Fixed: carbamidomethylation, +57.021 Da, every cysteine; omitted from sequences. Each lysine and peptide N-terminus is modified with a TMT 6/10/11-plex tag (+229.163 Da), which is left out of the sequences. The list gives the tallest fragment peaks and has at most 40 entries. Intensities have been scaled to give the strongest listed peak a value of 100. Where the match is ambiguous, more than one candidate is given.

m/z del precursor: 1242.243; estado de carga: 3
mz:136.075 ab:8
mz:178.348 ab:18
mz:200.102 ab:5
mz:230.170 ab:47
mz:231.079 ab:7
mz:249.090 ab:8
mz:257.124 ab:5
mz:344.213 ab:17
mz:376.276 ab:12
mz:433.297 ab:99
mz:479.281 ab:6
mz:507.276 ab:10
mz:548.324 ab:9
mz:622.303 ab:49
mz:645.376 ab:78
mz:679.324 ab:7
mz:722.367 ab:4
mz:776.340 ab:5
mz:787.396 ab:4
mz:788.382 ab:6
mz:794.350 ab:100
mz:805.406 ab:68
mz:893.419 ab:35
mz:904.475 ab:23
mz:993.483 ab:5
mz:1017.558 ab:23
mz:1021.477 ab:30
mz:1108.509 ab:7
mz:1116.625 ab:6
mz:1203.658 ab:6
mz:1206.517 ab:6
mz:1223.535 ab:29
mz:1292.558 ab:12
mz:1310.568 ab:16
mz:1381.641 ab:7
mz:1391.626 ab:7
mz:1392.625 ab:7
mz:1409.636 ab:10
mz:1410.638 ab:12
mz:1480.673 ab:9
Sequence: NYDGDVQSDSVAQGYGSLGM[+15.9949]MTSVLVCPDGK
Match probability: 45%
Close rivals: NYDGDVQSDSVAQGYGSLGMM[+15.9949]TSVLVCPDGK, probability 45%
The fragments leave the site open.
From protein: Isocitrate dehydrogenase [NADP] cytoplasmic (IDH1, O75874)
Residues: 271-301
Organism: Homo sapiens
Fragment matches under the best match: immonium Y 136.075, internal AQ 200.102, intact tag 230.170, internal AQG 257.124, b1 344.213, y1 376.276, y2 433.297, a2 479.281, b2 507.276, y3 548.324, b3 622.303, y4 645.376, b4 679.324, b5-H2O 776.340, y5-H2O 787.396, y5-NH3 788.382, b5 794.350, y5 805.406, b6 893.419, y6 904.475, a7 993.483, y7 1017.558, b7 1021.477, b8 1108.509, y8 1116.625, y9 1203.658, b9-NH3 1206.517, b9 1223.535, b10-H2O 1292.558, b10 1310.568, a11 1381.641, b11-H2O 1391.626, b11-H2O isotope 1392.625, b11 1409.636, b11 isotope 1410.638, b12 1480.673

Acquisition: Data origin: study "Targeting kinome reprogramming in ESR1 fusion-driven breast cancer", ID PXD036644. Organisms in this study: Homo sapiens and Mus musculus. Sample conditions: material: patient-derived xenograft tumor; clinical group: ER-positive breast cancer; fraction: 04. Protein digestion was performed with trypsin. Acquisition details: instrument LTQ Orbitrap, fragmentation HCD.